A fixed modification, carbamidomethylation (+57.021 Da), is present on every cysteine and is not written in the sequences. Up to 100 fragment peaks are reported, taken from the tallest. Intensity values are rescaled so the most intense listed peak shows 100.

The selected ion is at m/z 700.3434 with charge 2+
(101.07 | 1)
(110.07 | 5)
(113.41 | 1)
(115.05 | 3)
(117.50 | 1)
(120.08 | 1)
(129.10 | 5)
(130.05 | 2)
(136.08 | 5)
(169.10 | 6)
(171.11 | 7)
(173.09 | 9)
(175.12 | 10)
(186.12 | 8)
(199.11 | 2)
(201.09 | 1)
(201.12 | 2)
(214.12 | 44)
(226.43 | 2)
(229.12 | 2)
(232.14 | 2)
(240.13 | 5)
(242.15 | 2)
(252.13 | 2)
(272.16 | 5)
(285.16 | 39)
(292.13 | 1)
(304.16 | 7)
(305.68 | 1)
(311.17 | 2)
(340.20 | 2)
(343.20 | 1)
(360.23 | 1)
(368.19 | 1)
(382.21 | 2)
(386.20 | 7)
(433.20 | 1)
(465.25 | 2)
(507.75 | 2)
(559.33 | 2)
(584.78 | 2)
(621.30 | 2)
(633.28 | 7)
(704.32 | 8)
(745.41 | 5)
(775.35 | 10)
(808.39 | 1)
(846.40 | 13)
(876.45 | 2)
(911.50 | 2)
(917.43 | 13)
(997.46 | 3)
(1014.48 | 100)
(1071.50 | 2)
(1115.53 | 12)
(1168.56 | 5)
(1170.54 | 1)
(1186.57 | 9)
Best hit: [+43.0058]-AVATPAAAAAEEER, very likely, 85%
Mods: carbamylation on the N-terminus
Chemical formula: C57H94N18O23
Error: -1.2 ppm
Intensity explained: 86%
From protein: Large neutral amino acids transporter small subunit 1 (Slc7a5, Q9Z127)
Observed mass: 1398.672 Da
Interpreted peaks: 175.12 = y(1), 304.16 = y(2), 433.20 = y(3), 633.28 = y(5), 704.32 = y(6), 775.35 = y(7), 846.40 = y(8), 917.43 = y(9), 1014.48 = y(10), 507.75 = y(10)++, 1115.53 = y(11), 1186.57 = y(12), 115.05 = b(1), 214.12 = b(2), 285.16 = b(3), 386.20 = b(4), 997.46 = y(10)-NH3, 1168.56 = y(12)-H2O, 584.78 = y(12)-H2O++, 368.19 = b(4)-H2O, 465.25 = b(5)-H2O, 186.12 = a(2), 169.10 = int PA, 171.11 = int VA, 173.09 = int AT, 199.11 = int TP, 201.09 = int AE, 240.13 = int PAA, 272.16 = int VAT, 311.17 = int PAAA, 382.21 = int PAAAA

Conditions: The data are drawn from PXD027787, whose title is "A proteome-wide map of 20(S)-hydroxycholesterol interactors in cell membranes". Sample species: Mus musculus. Experimental condition: strain: NIH3T3; material: cell lysate; extract: biotinylated 20(S)-hydroxycholesterol probe pulldown. The protein sample was treated with trypsin for digestion. Which fragmentation method? HCD.